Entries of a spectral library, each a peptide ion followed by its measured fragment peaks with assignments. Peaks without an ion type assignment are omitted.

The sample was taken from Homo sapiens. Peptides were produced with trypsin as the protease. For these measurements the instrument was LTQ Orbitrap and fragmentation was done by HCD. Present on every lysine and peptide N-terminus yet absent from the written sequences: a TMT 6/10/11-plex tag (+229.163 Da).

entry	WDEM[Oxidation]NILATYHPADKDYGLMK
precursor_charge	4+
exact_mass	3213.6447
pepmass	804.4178
#Peak m/z;Abund;annotation
110.071;96;H immonium
136.076;25;Y immonium
230.170;84;intact tag
376.277;26;y1
507.316;10;y2
531.278;12;b2
620.397;35;y3
656.892;17;y7^2+
660.317;17;b3
677.422;18;y4
705.398;31;y8-H2O^2+
756.410;13;int PADKD
798.447;100;y10^2+
807.351;15;b4
840.483;19;y5
857.401;24;b5-CH4SO
921.396;35;b5
970.486;18;b6-CH4SO
1034.486;12;b6
Chance of being right: 0.99

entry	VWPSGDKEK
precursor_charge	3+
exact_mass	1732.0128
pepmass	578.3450
#Peak m/z;Abund;annotation
159.092;20;W immonium
230.170;100;intact tag
301.244;29;a1
329.239;48;b1
376.276;18;y1
431.792;20;y3^2+
505.318;5;y2
515.318;18;b2
561.333;4;y6^2+
609.859;31;y7^2+
702.897;15;y8^2+
871.453;6;b6
1121.656;4;y6
1218.716;9;y7
Chance of being right: 0.99